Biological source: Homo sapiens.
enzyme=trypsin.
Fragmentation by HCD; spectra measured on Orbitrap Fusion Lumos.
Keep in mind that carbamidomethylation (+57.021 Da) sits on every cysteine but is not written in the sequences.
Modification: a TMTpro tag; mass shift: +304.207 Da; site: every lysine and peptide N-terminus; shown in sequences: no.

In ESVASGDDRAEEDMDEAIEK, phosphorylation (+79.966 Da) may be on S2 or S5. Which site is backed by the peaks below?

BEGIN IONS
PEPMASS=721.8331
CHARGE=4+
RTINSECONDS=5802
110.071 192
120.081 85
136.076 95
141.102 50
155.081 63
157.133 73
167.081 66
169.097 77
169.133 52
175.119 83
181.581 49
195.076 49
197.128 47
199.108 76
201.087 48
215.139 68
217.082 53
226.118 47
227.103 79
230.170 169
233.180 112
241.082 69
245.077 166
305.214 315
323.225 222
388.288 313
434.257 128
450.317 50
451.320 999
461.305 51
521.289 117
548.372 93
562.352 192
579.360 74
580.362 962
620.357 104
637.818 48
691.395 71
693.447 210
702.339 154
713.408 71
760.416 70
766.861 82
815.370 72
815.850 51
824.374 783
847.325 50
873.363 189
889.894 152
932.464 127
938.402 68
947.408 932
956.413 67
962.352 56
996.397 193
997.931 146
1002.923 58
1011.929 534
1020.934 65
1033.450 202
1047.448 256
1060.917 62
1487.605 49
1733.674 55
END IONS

The signal assigned to b2 at 521.289, b3 at 620.357 and b4 at 691.395 is compatible with S5 and not with S2. The location is S5: ESVAS(+79.97)GDDRAEEDMDEAIEK.

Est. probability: 99%
Identified fragments: y1 at 451.320, y2 at 580.362, b15-H3PO4(2+) at 947.408, b13-H3PO4(2+) at 824.374, b16-H3PO4(2+) at 1011.929, tag ion at 305.214, b17-H3PO4(2+) at 1047.448, y3 at 693.447, b15(2+) at 996.397, y2-H2O at 562.352, b13(2+) at 873.363, internal ED at 245.077, b11-H3PO4(2+) at 702.339, b14-H3PO4(2+) at 889.894, b1 at 434.257, b7-H3PO4 at 932.464, b2 at 521.289, b3 at 620.357, b12-H3PO4(2+) at 766.861, b4 at 691.395, b5-H3PO4 at 760.416, b16(2+) at 1060.917, internal ED-CO at 217.082, b12(2+) at 815.850, internal AE at 201.087, b10-H3PO4(2+) at 637.818